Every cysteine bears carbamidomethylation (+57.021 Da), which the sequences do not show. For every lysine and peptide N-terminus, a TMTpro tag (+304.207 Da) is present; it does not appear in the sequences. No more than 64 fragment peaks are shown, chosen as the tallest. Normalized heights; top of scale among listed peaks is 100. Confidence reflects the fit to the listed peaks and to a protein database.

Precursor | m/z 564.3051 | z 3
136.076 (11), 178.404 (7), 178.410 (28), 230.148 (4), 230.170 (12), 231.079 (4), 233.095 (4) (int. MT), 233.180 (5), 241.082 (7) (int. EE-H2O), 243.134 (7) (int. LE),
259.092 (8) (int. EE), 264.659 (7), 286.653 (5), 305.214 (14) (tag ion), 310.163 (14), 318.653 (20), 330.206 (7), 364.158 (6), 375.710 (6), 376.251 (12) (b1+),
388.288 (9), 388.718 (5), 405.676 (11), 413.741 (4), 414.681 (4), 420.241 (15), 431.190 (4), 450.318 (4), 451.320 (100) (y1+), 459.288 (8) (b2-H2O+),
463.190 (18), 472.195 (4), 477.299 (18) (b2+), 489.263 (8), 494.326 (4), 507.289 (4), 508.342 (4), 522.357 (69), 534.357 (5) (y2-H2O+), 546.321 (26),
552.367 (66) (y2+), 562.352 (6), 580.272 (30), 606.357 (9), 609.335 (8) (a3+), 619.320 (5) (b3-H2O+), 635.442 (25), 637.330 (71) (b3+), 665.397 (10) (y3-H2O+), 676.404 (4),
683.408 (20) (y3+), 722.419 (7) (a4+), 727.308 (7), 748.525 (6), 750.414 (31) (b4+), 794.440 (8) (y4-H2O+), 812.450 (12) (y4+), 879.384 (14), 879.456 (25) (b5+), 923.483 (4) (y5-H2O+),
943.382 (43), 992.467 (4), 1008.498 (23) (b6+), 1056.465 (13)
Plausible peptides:
- ATCLEEMTK	almost certain
PTMs: only the fixed ones
Explained intensity: 49%
Backbone bonds with an ion: 8 of 8
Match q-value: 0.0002
Protein: Queuine tRNA-ribosyltransferase catalytic subunit 1 (QTRT1, Q9BXR0)
Residues: 211-219

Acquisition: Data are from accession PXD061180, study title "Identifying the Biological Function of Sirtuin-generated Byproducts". Organism(s): Homo sapiens. The protein sample was treated with trypsin for digestion. Instrument: Orbitrap Fusion Lumos, HCD.